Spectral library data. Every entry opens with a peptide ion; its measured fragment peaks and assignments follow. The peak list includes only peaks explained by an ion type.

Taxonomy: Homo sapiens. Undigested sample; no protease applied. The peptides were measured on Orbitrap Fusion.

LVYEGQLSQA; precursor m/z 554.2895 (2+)
• 84.045[265] = immonium E-H2O
• 86.097[786] = immonium L/I
• 101.071[305] = immonium Q
• 136.077[333] = immonium Y
• 185.166[377] = a2+
• 200.105[186] = y2-H2O+
• 201.089[173] = y2-NH3+
• 213.162[244] = b2+
• 216.100[178] = internal SQ
• 218.115[187] = y2+
• 265.120[92] = internal YE-CO
• 288.121[168] = y3-NH3+
• 293.116[231] = internal YE
• 305.148[203] = y3+
• 376.226[81] = b3+
• 418.234[152] = y4+
• 478.198[103] = internal YEGQ
• 505.270[177] = b4+
• 603.314[87] = y6+
• 690.351[539] = b6+
• 732.357[81] = y7+
• 803.436[592] = b7+
• 872.461[198] = b8-H2O+
• 890.466[292] = b8+
• 895.422[254] = y8+
• 1000.518[335] = b9-H2O+
• 1018.532[173] = b9+
• 1107.572[999] = prec+
Est. probability: 0.99

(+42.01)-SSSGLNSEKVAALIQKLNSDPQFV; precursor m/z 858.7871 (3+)
• 120.081[167] = immonium F
• 226.118[59] = internal PQ
• 265.155[72] = y2+
• 343.125[44] = b4-H2O+
• 373.187[30] = internal PQF
• 490.267[122] = y4+
• 605.295[31] = y5+
• 643.834[31] = b13++
• 675.295[27] = b7+
• 692.325[44] = y6+
• 919.455[24] = y8+
• 1031.497[61] = b10+
• 1034.533[37] = b20-NH3++
• 1043.045[66] = b20++
• 1047.555[27] = y9+
• 1102.537[87] = b11+
• 1146.594[49] = b22-H2O++
• 1173.575[47] = b12+
• 1175.596[22] = y10+
• 1286.660[33] = b13+
• 1399.737[71] = b14+
• 1768.979[147] = b17+
• 1883.024[272] = b18+
• 1970.049[98] = b19+
• 2085.082[999] = b20+
• 2457.262[584] = b23+
• 2574.352[639] = prec+
Est. probability: 0.99

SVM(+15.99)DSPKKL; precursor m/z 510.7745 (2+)
• 84.080[12] = immonium K-NH3
• 86.096[14] = immonium L/I
• 159.113[76] = a2+
• 187.107[25] = b2+
• 260.197[15] = y2+
• 485.344[19] = y4+
• 572.378[16] = y5+
• 687.403[12] = y6+
• 770.442[21] = y7-CH4SO+
• 834.440[99] = y7+
• 1020.538[999] = prec+
Est. probability: 0.99